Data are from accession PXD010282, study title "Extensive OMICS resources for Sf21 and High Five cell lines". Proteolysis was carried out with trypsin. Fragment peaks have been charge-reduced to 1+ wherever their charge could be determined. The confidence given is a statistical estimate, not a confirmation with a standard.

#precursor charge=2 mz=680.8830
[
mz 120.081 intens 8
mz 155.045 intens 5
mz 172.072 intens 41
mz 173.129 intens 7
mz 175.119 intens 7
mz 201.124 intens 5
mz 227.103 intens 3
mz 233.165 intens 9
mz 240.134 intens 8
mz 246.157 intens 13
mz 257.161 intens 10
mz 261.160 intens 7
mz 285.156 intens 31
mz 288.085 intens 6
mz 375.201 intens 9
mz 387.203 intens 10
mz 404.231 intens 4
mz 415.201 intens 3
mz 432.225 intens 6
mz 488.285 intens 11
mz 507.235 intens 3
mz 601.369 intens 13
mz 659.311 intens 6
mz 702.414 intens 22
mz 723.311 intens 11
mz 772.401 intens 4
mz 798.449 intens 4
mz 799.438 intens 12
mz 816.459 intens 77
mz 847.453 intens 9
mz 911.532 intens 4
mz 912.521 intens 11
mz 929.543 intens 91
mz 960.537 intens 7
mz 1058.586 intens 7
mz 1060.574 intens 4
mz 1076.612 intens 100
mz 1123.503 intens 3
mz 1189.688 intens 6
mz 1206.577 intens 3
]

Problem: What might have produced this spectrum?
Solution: GNIFLNTLLEAR, near certain, 99%

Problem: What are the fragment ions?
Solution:
m/z 120.081: imm F
m/z 155.045: b2-NH3
m/z 172.072: b2
m/z 175.119: y1
m/z 233.165: int IF-CO
m/z 246.157: y2
m/z 257.161: a3
m/z 261.160: int IF
m/z 285.156: b3
m/z 375.201: y3
m/z 404.231: a4
m/z 415.201: b4-NH3
m/z 432.225: b4
m/z 488.285: y4
m/z 601.369: y5
m/z 702.414: y6
m/z 798.449: y7-H2O
m/z 799.438: y7-NH3
m/z 816.459: y7
m/z 911.532: y8-H2O
m/z 912.521: y8-NH3
m/z 929.543: y8
m/z 1076.612: y9
m/z 1189.688: y10

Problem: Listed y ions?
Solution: y1, y2, y3, y4, y5, y6, y7, y8, y9 and y10.

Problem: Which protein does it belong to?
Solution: Translation initiation factor eIF2B subunit alpha (LOC113492631, A0A7E5VCI0, Trichoplusia ni), residues 98 to 109.